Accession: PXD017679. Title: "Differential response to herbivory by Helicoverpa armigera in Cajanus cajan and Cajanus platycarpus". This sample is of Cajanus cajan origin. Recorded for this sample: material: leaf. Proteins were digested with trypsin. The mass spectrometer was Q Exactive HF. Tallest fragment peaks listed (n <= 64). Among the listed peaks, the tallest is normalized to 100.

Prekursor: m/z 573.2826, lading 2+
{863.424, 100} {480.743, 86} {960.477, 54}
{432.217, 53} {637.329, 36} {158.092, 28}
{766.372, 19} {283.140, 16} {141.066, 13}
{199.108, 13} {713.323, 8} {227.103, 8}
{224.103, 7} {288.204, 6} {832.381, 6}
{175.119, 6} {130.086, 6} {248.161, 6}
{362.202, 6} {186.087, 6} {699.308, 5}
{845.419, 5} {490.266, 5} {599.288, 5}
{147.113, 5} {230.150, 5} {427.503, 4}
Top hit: NAPPEFQNTK, probability 99%
PTMs: none
Molecular formula: C50H76N14O17
Theoretical neutral mass: 1144.5513 Da
Explained intensity: 90%
Bonds covered: 8 of 9
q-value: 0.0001
Protein's organism: Cajanus cajan
Observed mass: 1144.551 Da
Residues the ladder does not order: N1-A2
Assignments:
y1-NH3: 130.09
y1: 147.11
a2: 158.09
b2: 186.09
int. PE-CO: 199.11
int. PE: 227.10
y2-H2O: 230.15
y2: 248.16
b3: 283.14
y3: 362.20
y7²⁺: 432.22
y8²⁺: 480.74
y4: 490.27
y5: 637.33
int. PPEFQN: 713.32
y6: 766.37
y7-H2O: 845.42
y7: 863.42
y8: 960.48